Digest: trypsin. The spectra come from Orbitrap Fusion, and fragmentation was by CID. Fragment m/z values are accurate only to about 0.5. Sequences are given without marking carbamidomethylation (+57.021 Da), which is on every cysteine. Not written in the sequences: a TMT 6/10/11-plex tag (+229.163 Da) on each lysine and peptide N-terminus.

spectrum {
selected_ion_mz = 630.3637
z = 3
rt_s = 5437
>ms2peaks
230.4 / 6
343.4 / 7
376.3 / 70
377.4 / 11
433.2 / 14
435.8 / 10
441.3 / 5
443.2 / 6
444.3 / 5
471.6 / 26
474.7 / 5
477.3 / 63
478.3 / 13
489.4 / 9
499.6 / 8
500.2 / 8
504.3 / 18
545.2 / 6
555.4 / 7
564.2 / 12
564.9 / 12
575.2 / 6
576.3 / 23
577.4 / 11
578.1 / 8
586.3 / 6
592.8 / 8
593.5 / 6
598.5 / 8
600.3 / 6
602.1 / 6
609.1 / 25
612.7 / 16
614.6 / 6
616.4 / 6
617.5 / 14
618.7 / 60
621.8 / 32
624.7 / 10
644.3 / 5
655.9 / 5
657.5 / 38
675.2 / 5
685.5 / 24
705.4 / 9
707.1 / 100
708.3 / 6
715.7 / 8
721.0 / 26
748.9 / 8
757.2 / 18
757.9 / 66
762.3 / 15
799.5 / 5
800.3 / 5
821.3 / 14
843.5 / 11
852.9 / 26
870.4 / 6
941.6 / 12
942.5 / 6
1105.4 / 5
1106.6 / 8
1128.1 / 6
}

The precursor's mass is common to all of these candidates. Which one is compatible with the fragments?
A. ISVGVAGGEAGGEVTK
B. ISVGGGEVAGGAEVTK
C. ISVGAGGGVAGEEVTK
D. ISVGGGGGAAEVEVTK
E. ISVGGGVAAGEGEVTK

Choose E, ISVGGGVAAGEGEVTK.

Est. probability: 0.99
Ions assigned:
m/z 376.3: y1
m/z 477.3: y2
m/z 576.3: y3
m/z 705.4: y4
m/z 762.3: y5
m/z 343.4: b1
m/z 799.5: b7
m/z 870.4: b8
m/z 435.8: b8++
m/z 941.6: b9
m/z 471.6: b9++
m/z 500.2: b10++
m/z 564.2: b11++
m/z 592.8: b12++
m/z 657.5: b13++
m/z 707.1: b14++
m/z 757.2: b15++
m/z 555.4: b11-H2O++
m/z 624.7: precursor-H2O+++
m/z 377.4: y1 13C
m/z 478.3: y2 13C
m/z 577.4: y3 13C
m/z 942.5: b9 13C